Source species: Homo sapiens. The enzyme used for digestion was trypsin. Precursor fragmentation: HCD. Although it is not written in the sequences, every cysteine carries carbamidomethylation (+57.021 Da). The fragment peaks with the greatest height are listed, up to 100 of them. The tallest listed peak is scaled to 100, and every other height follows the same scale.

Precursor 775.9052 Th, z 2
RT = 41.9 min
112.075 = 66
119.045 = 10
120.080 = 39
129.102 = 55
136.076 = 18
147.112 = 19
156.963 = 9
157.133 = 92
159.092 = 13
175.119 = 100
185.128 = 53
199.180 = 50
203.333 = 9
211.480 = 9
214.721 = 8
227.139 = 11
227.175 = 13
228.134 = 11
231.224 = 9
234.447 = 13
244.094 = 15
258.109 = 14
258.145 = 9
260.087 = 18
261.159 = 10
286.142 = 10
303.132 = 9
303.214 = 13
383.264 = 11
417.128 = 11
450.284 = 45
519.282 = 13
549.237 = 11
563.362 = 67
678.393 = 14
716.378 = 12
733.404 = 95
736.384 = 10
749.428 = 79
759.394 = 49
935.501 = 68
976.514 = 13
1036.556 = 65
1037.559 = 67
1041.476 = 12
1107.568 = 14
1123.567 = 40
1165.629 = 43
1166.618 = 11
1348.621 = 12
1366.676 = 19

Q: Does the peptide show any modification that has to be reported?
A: No.

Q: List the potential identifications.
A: LASDGATWADIFKR
Confidence: 0.99

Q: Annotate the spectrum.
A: 120.080 (immonium F) | 157.133 (a2) | 159.092 (immonium W) | 175.119 (y1) | 185.128 (b2) | 244.094 (internal DGA) | 260.087 (internal SDG) | 261.159 (internal IF) | 303.214 (y2) | 450.284 (y3) | 563.362 (y4) | 678.393 (y5) | 749.428 (y6) | 935.501 (y7) | 1036.556 (y8) | 1037.559 (y8 iso1) | 1366.676 (y12)

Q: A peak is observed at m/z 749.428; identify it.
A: The annotation at m/z 749.428 is y6, which stands for the last 6 residues (ADIFKR), charge 1+.